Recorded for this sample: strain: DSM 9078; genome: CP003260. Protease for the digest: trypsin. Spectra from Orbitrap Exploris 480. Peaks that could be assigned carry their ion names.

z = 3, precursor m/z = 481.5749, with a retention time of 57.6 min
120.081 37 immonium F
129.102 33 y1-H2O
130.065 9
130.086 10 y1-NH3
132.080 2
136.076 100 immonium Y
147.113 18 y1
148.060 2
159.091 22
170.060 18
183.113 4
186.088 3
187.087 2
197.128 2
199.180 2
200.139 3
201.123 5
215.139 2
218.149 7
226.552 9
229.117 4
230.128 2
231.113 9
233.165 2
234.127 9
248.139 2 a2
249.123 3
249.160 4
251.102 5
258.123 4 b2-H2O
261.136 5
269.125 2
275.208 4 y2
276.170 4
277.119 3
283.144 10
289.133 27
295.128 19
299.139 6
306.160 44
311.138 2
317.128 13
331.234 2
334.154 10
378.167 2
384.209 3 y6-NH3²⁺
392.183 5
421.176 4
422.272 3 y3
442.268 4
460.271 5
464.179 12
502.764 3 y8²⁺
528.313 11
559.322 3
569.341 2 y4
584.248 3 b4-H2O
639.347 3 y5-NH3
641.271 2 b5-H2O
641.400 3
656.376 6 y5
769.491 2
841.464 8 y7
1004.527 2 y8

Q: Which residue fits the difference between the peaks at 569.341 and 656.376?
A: The step is 87.035; serine (S) has residue mass 87.032 and matches it.

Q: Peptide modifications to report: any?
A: Negative.

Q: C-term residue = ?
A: That is lysine (K).

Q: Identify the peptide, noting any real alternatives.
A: QFYYGQSFFKK - 99%

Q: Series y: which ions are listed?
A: y1, y2, y3, y4, y5, y7 and y8.

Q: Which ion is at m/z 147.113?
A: Peak m/z 147.113 -> y1: the last residue (K), charge 1+.